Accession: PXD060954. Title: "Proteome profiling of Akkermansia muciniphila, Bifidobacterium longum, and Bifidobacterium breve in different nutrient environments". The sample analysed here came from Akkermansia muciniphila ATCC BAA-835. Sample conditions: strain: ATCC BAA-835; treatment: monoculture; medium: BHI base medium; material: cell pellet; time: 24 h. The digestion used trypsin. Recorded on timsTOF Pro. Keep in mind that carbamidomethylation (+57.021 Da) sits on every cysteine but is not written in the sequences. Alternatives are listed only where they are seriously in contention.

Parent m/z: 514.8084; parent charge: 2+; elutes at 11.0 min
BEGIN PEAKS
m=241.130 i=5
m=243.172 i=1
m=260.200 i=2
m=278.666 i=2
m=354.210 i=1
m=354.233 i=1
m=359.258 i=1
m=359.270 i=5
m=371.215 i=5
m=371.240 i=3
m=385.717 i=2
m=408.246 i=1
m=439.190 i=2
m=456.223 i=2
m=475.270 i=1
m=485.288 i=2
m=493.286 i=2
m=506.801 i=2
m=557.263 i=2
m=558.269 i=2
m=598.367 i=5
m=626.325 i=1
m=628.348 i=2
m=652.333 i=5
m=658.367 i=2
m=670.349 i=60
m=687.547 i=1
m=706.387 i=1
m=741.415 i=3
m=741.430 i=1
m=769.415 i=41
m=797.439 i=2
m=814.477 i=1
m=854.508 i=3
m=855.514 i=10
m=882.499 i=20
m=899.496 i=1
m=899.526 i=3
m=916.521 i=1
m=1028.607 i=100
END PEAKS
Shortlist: {"ITRPSDVLK": "95%"}
Calculated monoisotopic mass: 1027.6026 Da; Error: -0.3 ppm; Share of listed intensity explained: 80%; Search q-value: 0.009; Protein match: 30S ribosomal protein S1 (Amuc_0247, B2UME1)
Matched peaks: y2-NH3 (243.172); y2 (260.200); b3-NH3 (354.210); y3 (359.270); b3 (371.240); b6-H2O (652.333); y6 (658.367); b6 (670.349); b7 (769.415); y7-NH3 (797.439); y7 (814.477); a8 (854.508); b8 (882.499); parent (1028.607)